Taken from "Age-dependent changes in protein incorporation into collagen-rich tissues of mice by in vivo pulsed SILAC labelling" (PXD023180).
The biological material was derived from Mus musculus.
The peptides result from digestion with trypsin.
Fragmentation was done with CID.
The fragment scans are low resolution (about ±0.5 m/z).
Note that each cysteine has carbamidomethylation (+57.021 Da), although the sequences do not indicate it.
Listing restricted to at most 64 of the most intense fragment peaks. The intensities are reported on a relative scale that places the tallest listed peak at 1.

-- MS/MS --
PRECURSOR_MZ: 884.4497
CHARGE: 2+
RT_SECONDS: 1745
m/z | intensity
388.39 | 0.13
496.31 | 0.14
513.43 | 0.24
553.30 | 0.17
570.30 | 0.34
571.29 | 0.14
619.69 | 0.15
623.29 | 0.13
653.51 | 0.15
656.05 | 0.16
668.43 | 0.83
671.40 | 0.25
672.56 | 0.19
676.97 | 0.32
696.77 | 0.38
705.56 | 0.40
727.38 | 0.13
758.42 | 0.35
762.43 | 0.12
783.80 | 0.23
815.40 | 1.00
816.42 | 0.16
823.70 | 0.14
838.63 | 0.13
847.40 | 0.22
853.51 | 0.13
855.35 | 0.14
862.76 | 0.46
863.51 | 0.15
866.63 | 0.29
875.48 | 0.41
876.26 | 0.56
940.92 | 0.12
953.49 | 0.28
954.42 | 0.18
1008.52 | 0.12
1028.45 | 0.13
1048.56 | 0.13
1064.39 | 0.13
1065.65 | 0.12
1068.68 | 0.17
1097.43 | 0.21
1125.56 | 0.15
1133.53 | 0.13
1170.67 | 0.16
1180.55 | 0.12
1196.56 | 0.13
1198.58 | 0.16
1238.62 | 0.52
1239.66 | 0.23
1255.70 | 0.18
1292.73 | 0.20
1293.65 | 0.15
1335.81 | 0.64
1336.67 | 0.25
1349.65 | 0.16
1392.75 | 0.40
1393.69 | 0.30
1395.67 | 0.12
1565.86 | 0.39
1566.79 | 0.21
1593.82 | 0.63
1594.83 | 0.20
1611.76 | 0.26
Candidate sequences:
1. AGVM(+15.99)GPPGNRGSTGPAGIR (0.95)
Calculated mass: 1766.8846 Da
Mass error: +0.1 ppm
Matched intensity: 44%
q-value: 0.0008
Protein's organism: Mus musculus
Precursor neutral mass: 1766.885 Da
Matched peaks:
  815.40 y9
  1593.82 b18
  876.26 p-NH3++
  875.48 p-H2O++
  758.42 y8
  570.30 y6
  676.97 b15++
  1393.69 y15
  953.49 b10
  1336.67 y14
  671.40 y7
  513.43 y5
  1239.66 y13
  1097.43 b12
  1594.83 b18 isotope
  954.42 b10 isotope
  1255.70 b14
  553.30 y6-NH3
  816.42 y9 isotope
  1198.58 b13
  1125.56 y12-NH3
  571.29 y6 isotope
  496.31 y5-NH3
  1395.67 a16
  1180.55 b13-H2O